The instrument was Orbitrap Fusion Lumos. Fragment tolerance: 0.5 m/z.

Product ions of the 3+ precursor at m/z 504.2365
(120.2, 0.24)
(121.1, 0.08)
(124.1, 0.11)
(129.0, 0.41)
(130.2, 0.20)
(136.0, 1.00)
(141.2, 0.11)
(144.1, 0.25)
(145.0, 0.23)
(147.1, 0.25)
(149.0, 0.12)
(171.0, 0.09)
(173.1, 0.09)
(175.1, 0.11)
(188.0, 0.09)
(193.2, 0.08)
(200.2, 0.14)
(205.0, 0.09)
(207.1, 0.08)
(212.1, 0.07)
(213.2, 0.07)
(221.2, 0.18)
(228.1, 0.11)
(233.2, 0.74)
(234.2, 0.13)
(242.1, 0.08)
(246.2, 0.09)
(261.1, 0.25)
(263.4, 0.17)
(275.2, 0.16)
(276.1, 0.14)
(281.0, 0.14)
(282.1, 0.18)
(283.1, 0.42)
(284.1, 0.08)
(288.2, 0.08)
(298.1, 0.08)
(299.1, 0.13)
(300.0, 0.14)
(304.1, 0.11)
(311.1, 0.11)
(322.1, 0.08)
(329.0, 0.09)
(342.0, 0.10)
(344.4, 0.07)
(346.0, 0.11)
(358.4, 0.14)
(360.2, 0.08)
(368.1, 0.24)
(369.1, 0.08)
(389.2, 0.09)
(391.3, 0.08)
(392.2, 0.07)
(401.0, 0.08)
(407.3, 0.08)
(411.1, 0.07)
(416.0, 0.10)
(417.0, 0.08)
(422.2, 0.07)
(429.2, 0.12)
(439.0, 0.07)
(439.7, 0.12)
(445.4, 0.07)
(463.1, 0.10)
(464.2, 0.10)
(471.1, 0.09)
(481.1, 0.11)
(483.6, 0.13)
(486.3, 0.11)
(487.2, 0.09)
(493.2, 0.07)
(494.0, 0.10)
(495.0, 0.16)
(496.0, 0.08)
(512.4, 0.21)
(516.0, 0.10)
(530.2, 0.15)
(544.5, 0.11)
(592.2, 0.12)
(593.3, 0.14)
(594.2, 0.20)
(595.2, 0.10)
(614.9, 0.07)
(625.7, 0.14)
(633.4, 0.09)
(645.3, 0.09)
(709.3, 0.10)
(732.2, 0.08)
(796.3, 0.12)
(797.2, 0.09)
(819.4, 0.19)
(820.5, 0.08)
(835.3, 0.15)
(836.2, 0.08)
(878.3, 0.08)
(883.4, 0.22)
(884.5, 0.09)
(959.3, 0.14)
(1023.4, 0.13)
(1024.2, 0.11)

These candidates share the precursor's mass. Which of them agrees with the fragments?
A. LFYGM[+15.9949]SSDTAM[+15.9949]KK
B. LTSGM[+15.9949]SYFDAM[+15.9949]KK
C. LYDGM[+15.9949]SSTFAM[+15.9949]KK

A. Counting the matched b and y ions gives 14 for A, 5 for B and 5 for C.

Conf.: 99%
Matched peaks: 129.0 y1-H2O; 136.0 imm. Y; 147.1 y1; 233.2 a2; 261.1 b2; 275.2 y2; 358.4 b6^2+; 422.2 y3; 493.2 y4; 516.0 y9^2+; 594.2 y5; 595.2 y5 isotope; 625.7 y11^2+; 709.3 y6; 796.3 y7; 883.4 y8; 884.5 y8 isotope